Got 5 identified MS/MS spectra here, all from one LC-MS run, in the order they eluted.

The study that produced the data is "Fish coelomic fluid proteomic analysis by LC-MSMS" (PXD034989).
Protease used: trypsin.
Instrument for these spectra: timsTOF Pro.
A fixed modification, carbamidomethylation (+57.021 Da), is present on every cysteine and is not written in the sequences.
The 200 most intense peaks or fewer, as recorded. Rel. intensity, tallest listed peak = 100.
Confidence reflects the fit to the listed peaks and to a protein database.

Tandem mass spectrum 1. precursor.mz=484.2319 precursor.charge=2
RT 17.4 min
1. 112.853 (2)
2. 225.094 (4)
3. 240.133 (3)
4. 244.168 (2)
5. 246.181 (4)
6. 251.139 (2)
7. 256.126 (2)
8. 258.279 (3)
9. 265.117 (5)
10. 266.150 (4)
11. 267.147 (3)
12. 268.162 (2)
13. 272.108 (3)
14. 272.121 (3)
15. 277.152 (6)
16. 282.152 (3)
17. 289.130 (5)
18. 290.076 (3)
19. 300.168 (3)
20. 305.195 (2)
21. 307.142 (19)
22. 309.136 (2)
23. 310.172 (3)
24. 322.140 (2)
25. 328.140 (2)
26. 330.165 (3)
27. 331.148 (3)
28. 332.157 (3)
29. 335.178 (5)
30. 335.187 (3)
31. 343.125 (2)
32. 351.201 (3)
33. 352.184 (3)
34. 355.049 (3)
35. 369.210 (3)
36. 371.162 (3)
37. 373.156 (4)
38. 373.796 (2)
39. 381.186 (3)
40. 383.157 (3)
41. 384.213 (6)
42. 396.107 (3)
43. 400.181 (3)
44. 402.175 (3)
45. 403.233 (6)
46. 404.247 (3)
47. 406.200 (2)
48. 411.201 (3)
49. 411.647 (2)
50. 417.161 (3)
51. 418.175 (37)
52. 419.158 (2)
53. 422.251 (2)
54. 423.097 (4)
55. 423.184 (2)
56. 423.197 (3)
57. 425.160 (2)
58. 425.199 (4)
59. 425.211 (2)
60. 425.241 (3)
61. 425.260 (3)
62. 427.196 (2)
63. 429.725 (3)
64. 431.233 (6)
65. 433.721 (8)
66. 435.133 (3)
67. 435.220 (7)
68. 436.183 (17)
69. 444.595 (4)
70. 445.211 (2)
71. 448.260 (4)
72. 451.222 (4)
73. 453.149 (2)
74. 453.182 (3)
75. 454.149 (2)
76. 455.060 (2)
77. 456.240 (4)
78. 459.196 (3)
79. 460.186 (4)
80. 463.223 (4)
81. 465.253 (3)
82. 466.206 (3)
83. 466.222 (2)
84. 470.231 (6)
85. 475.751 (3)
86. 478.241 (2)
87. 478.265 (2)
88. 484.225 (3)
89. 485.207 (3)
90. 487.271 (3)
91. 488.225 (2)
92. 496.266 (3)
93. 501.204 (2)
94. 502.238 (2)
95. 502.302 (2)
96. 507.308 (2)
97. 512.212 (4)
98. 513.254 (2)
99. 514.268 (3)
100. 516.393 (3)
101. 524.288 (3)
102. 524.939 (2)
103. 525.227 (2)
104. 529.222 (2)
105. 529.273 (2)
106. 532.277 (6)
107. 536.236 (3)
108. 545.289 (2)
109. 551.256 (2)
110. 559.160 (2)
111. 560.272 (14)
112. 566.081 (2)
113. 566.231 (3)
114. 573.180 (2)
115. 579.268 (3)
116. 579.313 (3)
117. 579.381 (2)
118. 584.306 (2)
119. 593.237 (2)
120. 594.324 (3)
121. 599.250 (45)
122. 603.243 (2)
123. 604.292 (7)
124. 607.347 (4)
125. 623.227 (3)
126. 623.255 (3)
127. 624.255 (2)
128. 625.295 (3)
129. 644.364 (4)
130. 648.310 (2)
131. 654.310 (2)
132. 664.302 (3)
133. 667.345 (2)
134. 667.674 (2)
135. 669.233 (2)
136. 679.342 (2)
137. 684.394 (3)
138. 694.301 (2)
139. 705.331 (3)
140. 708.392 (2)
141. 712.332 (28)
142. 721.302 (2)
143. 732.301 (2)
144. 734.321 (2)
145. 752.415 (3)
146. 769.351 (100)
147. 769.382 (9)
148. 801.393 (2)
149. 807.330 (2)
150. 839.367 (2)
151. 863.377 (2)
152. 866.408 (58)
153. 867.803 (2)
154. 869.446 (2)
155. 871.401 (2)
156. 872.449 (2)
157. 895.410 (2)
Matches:
* TPGLYECK: 0.99
Calculated monoisotopic mass: 966.4481 Da; Precursor mass error: +1.2 ppm; Precursor neutral mass: 966.449 Da; Residues the ladder does not order: C7-K8
Fragment ions: y2 (307.14); y3 (436.18); y4 (599.25); y5 (712.33); y6 (769.35); y7 (866.41); b3 (256.13); b4 (369.21); b5 (532.28); y2-H2O (289.13); y3-H2O (418.18); y3-NH3 (419.16); y7-NH3²⁺ (425.20); b4-H2O (351.20); b5-H2O (514.27); internal LY (277.15); internal PGLYE (560.27)

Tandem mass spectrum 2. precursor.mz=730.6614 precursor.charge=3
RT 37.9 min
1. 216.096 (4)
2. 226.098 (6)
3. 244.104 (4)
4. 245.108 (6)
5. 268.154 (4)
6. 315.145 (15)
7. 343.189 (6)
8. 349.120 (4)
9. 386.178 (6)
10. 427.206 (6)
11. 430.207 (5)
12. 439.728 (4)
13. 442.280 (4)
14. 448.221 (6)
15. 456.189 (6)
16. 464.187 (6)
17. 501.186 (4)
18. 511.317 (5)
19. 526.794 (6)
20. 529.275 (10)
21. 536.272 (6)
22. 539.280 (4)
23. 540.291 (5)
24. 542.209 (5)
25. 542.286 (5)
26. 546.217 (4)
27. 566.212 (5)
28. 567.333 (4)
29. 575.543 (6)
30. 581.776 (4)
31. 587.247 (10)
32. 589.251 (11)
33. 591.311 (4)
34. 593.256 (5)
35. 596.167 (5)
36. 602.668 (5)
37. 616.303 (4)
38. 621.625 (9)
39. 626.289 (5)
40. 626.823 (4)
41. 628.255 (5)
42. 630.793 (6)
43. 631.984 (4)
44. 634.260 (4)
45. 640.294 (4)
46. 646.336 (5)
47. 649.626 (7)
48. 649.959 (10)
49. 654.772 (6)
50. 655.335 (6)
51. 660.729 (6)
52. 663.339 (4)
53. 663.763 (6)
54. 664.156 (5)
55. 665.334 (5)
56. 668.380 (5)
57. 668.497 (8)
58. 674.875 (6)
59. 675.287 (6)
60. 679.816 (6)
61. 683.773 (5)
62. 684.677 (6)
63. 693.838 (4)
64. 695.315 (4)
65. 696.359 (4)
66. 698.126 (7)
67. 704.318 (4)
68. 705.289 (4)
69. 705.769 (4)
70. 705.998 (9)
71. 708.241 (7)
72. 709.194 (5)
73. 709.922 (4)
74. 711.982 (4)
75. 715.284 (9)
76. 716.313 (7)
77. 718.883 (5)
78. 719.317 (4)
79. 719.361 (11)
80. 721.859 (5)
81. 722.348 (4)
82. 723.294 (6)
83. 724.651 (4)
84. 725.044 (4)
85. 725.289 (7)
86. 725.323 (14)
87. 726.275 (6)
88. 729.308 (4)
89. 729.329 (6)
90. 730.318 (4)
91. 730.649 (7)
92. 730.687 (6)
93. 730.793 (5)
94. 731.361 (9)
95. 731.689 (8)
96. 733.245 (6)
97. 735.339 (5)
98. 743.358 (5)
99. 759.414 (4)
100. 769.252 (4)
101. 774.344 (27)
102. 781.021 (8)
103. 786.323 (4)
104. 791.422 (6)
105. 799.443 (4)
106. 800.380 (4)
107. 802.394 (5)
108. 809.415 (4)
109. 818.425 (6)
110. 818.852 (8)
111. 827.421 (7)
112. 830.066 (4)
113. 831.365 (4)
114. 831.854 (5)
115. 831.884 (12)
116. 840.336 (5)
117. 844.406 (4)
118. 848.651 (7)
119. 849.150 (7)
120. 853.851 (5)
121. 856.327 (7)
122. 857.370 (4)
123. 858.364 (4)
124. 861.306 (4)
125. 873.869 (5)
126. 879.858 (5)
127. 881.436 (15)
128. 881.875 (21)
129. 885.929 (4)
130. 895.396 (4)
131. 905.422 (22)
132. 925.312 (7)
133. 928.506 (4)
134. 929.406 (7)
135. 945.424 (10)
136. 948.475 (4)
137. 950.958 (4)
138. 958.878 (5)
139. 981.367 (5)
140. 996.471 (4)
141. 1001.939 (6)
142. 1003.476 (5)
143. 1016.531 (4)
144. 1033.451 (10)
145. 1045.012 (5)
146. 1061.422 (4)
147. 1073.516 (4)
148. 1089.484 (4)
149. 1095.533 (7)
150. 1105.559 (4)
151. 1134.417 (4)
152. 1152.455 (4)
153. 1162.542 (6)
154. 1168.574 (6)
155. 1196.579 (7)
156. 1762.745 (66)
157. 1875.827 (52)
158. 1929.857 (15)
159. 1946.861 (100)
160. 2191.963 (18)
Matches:
* GWALTDCSHKEDAGVVCER: 0.90
Calculated monoisotopic mass: 2188.9630 Da; Precursor mass error: -0.3 ppm; Precursor neutral mass: 2188.962 Da; Residues the ladder does not order: G1-W2, D6-H9, K10-V16, C17-R19
Fragment ions: y3 (464.19); y10 (1162.54); y10²⁺ (581.78); y15 (1762.75); y15²⁺ (881.88); y16 (1875.83); y17 (1946.86); y17³⁺ (649.63); b3 (315.15); b5 (529.28); y16-H2O²⁺ (929.41); b2-H2O (226.10); b6-H2O (626.29); b7-H2O (786.32); prec-H2O³⁺ (724.65); y17³⁺ 13C (649.96)

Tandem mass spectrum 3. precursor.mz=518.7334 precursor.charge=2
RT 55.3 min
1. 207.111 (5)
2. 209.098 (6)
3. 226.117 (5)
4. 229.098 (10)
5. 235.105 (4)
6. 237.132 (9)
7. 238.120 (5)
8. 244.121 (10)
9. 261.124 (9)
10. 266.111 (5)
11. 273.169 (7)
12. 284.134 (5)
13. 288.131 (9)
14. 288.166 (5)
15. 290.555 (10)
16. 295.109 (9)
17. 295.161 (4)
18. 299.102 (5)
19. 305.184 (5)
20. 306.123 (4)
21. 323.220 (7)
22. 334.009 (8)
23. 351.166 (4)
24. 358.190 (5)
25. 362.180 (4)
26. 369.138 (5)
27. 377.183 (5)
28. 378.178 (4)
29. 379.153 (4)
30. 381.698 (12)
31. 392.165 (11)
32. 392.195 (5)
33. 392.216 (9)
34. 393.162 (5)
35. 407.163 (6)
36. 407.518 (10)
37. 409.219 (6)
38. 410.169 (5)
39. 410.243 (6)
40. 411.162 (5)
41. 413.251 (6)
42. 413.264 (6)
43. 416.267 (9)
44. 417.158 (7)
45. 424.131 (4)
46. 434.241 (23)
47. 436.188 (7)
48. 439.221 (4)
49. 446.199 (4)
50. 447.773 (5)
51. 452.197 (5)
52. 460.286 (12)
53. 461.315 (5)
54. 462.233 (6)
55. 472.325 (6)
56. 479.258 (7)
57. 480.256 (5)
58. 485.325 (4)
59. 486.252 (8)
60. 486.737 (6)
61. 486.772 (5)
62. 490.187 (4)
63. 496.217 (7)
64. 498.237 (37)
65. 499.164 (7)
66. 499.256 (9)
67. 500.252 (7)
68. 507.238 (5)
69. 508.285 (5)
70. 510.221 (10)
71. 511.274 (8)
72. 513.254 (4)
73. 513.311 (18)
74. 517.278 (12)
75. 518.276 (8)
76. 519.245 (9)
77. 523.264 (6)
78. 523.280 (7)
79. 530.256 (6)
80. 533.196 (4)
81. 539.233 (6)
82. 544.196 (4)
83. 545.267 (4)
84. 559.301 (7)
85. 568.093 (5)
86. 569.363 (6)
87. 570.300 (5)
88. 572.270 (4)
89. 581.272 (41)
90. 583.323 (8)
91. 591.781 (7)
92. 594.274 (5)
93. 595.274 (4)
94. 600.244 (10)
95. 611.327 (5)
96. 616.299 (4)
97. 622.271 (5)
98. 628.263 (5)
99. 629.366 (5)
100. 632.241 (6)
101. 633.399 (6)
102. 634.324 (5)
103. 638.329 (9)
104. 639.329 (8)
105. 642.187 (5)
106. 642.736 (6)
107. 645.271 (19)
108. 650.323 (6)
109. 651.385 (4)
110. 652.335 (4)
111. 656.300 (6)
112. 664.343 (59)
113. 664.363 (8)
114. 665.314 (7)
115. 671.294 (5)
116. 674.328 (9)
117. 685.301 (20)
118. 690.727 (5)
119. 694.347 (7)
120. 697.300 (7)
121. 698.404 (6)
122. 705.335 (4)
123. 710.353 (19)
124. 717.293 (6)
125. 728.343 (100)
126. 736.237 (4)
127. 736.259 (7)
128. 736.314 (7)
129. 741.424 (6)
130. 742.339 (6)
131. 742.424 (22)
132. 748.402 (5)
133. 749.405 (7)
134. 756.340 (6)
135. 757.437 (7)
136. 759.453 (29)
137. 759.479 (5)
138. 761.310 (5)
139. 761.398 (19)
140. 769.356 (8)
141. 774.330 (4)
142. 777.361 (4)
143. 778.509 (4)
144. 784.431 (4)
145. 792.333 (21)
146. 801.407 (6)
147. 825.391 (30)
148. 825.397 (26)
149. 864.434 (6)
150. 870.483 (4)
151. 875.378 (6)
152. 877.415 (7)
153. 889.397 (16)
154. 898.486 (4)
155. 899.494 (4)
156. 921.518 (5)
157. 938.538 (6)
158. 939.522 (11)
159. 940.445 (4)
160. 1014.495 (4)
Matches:
* FPFM[Oxidation]FM[Oxidation]GK: 0.90
Calculated monoisotopic mass: 1035.4558 Da; Precursor mass error: -3.4 ppm; Precursor neutral mass: 1035.452 Da; Residues the ladder does not order: M6-K8
Fragment ions: y3 (351.17); y4 (498.24); y5 (645.27); y6 (792.33); y7 (889.40); b3 (392.20); b4 (539.23); y4-CH4SO (434.24); y5-CH4SO (581.27); y6-CH4SO (728.34); y7-CH4SO (825.39); prec-CH4SO²⁺ (486.74); prec-NH3²⁺ (510.22)

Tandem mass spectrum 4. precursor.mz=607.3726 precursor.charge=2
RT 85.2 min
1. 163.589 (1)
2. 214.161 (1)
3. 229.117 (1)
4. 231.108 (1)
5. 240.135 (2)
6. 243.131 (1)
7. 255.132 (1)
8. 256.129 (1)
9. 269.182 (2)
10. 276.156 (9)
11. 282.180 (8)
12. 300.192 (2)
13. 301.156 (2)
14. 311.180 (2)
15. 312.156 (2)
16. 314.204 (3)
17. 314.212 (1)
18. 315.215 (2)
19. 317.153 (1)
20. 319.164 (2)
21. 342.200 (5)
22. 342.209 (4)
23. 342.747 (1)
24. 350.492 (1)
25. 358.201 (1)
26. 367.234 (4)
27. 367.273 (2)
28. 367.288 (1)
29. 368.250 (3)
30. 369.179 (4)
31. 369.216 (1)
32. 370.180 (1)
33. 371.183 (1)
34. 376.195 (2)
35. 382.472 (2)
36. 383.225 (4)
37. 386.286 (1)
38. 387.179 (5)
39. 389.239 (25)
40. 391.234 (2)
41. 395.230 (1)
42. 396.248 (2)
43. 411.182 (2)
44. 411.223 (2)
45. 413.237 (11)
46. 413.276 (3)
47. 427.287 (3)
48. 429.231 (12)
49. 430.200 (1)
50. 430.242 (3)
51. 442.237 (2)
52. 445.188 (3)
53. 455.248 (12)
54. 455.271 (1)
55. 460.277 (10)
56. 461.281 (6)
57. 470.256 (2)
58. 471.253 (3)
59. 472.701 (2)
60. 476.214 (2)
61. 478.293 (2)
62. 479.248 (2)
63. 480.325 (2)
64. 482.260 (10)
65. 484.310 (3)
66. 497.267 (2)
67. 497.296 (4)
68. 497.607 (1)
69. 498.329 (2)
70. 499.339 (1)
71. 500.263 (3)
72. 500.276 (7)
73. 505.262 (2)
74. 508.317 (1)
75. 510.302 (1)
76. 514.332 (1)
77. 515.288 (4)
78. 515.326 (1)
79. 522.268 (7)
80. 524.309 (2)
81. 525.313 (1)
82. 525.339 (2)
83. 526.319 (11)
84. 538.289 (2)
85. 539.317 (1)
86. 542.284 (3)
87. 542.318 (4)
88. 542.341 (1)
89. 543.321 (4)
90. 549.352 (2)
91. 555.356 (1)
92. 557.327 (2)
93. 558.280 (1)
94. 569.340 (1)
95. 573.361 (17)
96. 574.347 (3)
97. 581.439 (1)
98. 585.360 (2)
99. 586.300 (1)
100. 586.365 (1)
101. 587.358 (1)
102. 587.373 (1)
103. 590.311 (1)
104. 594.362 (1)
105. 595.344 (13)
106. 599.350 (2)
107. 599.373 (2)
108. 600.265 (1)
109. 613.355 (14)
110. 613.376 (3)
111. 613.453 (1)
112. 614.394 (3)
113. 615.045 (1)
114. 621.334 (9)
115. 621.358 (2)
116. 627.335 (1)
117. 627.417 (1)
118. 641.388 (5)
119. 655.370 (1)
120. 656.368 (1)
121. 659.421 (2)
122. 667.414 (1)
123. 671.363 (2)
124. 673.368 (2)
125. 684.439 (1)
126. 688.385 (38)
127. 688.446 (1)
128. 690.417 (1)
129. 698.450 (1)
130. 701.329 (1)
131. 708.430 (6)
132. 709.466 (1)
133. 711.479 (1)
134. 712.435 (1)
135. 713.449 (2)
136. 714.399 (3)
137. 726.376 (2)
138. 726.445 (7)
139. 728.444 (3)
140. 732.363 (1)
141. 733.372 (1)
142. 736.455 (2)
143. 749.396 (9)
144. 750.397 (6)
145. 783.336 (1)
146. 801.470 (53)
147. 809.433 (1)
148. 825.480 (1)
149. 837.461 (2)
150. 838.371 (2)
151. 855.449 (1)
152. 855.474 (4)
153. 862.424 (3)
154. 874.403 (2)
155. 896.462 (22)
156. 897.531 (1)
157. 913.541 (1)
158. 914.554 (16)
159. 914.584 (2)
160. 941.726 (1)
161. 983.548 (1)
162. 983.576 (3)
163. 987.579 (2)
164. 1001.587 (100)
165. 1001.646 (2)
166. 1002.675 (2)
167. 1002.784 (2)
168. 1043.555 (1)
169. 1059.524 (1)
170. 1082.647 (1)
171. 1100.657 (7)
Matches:
* LVSLLDLALEK: 0.99
Calculated monoisotopic mass: 1212.7329 Da; Precursor mass error: -1.9 ppm; Precursor neutral mass: 1212.731 Da; Residues the ladder does not order: E10-K11
Fragment ions: y2 (276.16); y3 (389.24); y4 (460.28); y5 (573.36); y6 (688.39); y7 (801.47); y8 (914.55); y9 (1001.59); y10 (1100.66); b3 (300.19); b4 (413.28); b6 (641.39); y6-NH3 (671.36); y8-NH3 (897.53); y9-H2O (983.58); y10-H2O (1082.65); y10-NH3²⁺ (542.32); b3-H2O (282.18); b7-H2O (736.46); internal LD (229.12); internal LLD (342.20); internal LDLA (413.24); internal SLLD (429.23); y4 13C (461.28)

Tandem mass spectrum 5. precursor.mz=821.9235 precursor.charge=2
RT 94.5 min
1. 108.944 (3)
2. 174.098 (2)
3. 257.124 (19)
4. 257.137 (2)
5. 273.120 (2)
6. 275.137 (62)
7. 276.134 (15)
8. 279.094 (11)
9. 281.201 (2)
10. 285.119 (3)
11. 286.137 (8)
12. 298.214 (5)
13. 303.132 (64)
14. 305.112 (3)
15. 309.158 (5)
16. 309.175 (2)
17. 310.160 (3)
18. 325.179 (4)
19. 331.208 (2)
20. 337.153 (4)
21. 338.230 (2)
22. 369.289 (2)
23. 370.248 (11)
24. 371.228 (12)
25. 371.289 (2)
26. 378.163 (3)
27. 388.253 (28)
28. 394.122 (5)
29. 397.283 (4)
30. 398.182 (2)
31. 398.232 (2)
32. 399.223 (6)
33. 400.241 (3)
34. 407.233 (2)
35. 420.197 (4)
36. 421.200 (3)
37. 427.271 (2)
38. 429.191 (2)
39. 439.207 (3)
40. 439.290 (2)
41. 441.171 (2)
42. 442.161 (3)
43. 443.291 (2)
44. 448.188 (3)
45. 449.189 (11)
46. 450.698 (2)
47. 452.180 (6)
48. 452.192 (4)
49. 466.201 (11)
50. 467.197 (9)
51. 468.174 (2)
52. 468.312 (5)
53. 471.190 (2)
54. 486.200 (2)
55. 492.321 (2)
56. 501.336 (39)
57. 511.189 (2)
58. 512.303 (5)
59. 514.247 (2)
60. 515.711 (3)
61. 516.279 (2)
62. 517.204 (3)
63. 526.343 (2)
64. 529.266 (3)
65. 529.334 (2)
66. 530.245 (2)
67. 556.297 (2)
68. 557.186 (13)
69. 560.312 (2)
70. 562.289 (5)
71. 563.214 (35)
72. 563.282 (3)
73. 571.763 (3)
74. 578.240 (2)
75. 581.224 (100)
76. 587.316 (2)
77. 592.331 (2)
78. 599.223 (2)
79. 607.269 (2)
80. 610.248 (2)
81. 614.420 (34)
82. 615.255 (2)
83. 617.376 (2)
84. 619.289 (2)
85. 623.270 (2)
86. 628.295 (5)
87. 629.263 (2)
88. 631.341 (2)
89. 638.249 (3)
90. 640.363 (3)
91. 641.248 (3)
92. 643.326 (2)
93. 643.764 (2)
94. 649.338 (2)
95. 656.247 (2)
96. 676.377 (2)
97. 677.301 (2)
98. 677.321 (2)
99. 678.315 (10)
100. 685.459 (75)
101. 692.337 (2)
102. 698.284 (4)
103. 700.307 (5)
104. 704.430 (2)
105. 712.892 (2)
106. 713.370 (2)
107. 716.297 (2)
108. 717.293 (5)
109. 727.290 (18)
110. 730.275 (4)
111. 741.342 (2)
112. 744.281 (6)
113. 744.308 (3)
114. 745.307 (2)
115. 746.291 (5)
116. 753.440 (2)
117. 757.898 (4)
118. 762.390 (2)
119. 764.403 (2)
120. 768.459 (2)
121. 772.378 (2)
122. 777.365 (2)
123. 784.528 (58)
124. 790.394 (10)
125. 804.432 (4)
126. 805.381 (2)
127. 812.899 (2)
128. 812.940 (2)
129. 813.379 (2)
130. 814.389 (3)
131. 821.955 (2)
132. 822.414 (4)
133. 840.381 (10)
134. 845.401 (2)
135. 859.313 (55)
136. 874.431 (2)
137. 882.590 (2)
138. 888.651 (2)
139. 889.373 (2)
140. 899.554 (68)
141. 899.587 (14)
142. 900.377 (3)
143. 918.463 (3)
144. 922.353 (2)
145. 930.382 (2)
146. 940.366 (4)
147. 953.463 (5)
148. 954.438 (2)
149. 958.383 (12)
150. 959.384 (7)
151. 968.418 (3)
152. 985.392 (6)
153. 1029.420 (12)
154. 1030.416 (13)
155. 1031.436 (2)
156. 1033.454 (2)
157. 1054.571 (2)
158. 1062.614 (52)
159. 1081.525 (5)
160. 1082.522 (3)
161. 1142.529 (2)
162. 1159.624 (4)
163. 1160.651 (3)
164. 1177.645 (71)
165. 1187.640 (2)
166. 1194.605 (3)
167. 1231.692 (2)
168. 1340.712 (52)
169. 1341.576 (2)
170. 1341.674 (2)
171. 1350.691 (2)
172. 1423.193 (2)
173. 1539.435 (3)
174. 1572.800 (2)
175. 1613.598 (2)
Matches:
* FQM[Oxidation]SSFDVSLPKIK: 0.90
Calculated monoisotopic mass: 1641.8436 Da; Precursor mass error: -6.8 ppm; Precursor neutral mass: 1641.832 Da; Residues the ladder does not order: F1-Q2, M3-F6, S9-K12, I13-K14
Fragment ions: y6 (685.46); y7 (784.53); y8 (899.55); b2 (276.13); b12²⁺ (692.34); y12-NH3 (1350.69)